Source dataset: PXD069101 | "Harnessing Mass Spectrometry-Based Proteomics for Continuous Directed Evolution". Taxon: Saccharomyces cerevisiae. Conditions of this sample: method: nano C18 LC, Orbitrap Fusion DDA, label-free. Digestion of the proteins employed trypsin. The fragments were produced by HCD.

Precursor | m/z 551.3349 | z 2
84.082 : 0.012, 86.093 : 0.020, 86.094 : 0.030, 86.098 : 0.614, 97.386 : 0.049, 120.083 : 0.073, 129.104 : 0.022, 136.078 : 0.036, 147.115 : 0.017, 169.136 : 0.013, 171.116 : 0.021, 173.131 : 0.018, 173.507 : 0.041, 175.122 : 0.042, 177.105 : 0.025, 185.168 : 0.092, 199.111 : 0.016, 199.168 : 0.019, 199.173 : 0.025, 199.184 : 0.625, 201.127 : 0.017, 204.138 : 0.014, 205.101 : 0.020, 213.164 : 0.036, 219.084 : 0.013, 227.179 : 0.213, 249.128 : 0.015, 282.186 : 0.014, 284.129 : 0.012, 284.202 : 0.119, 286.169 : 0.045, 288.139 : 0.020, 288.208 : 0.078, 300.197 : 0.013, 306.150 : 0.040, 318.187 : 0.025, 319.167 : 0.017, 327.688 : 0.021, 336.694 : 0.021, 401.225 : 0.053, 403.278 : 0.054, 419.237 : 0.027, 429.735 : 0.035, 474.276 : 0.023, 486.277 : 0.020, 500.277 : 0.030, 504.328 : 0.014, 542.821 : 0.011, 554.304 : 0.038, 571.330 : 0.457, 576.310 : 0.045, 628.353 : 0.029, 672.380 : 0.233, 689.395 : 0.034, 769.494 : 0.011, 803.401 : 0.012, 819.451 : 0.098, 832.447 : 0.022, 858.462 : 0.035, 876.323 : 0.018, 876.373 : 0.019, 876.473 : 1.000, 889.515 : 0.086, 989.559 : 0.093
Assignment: VISLLGSIDGK
Reliability: 99%
Alternatives: n/a
PTMs: none
Chemical formula: C49H88N12O16
Protein match: Inactive diphosphatase DCS2 (DCS2, Q12123)
Observed mass: 1100.655 Da
Order taken from the database: V1-I2, G6-I8
Annotated peaks: 147.115 = y1, 204.138 = y2, 319.167 = y3, 576.310 = y6, 689.395 = y7, 889.515 = y9, 213.164 = b2, 300.197 = b3, 129.104 = y1-H2O, 282.186 = b3-H2O, 185.168 = a2, 542.821 = p-NH3++, 84.082 = imm(K-NH3), 86.098 = imm(L/I)